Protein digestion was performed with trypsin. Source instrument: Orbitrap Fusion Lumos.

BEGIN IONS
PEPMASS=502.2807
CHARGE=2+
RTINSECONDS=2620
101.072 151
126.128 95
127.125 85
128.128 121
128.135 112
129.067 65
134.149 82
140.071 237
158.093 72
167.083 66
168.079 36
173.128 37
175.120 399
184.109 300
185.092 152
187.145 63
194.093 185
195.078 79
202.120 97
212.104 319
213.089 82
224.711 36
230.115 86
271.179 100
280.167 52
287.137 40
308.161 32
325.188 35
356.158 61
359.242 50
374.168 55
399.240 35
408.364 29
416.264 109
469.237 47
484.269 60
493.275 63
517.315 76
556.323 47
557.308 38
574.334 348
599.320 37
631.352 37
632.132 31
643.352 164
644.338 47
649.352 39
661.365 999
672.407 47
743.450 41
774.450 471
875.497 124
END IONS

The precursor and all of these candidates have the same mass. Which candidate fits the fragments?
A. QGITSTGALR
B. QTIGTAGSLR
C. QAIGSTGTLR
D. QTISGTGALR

(D)
Matched b and y ions by option: 5 for A, 5 for B, 2 for C and 9 for D.

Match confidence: confident
What each peak is:
175.12	y1
359.24	y3
416.26	y4
517.32	y5
574.33	y6
661.37	y7
774.45	y8
875.50	y9
230.12	b2
158.09	y1-NH3
271.18	y2-NH3
399.24	y4-NH3
556.32	y6-H2O
557.31	y6-NH3
643.35	y7-H2O
644.34	y7-NH3
212.10	b2-H2O
213.09	b2-NH3
325.19	b3-H2O
101.07	a1
202.12	a2
493.28	precursor-H2O(2+)
129.07	int(GA)
287.14	int(GTGA)